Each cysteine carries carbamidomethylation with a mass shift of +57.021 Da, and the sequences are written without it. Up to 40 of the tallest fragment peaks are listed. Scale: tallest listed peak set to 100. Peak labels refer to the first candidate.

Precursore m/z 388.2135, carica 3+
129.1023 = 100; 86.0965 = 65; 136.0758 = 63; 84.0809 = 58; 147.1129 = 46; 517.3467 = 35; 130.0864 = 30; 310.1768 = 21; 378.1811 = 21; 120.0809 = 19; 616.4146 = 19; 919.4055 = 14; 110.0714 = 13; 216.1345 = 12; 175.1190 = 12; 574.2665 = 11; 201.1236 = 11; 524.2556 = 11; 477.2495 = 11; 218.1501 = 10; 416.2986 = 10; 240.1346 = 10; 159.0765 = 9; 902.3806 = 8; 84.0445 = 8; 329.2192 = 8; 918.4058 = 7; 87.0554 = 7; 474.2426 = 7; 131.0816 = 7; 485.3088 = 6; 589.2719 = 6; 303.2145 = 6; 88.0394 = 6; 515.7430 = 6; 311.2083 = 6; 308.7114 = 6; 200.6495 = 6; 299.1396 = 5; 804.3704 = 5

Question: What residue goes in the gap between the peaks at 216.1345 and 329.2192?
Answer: Gap 113.0847: leucine or isoleucine (L/I), residue mass 113.0841.

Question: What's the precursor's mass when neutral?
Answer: The calculation (m/z − 1.00728) × 3 returns 1161.619 Da.

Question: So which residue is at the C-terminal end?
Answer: The residue is lysine (K).

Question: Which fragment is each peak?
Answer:
y1 +K	147.11
y2 +A	218.15
y3 +C	378.18
y4 +V	477.25
b2 +SK	216.13
b3 +I	329.22
b5 +VG	485.31
y1-H2O	129.10
y1-NH3	130.09
y2-NH3	201.12
y5-NH3	574.27
b3-H2O	311.21
immonium K-NH3	84.08
immonium L/I	86.10
immonium N	87.06

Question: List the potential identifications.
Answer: SKIVGSNVCAK
Confidence: firm, 99%
Not ruled out: none close

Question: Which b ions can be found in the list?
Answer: b2, b3 and b5.

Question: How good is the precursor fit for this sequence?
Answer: +0.9 ppm, based on a calculated m/z of 388.2131.

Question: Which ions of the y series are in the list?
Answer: y1, y2, y3 and y4.

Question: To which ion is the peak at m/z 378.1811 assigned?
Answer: At m/z 378.1811 the ion is y3, which denotes the last 3 residues (CAK), charge 1+.